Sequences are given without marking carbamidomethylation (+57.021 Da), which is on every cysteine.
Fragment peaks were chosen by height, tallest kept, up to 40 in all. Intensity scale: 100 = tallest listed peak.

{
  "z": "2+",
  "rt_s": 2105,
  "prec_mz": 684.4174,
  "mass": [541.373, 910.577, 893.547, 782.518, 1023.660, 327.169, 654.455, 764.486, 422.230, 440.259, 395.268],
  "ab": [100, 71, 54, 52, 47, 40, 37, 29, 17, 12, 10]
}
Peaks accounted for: 541.373 = y5; 654.455 = y6 +L; 782.518 = y7 +Q; 910.577 = y8 +Q; 1023.660 = y9 +L; 893.547 = y8-NH3; 327.169 = b4-H2O; 395.268 = int(LPAL)
What it could be:
#1 AATTLQQLPALIK 0.90
Formula: C62H110N16O18
Theoretical neutral mass: 1366.8184 Da
Mass error: +1.3 ppm
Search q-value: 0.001
Observed mass: 1366.820 Da
Termini: one end was not made by the enzyme
Order taken from the database: A1-T4, P9-K13

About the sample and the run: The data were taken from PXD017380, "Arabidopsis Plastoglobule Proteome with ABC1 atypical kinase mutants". Organism: Arabidopsis thaliana. The sample: strain: Col-0; time: 2.5 weeks growth; medium: soil, 16 hour photoperiod. Proteins were subjected to digestion with trypsin. Spectra from Q Exactive.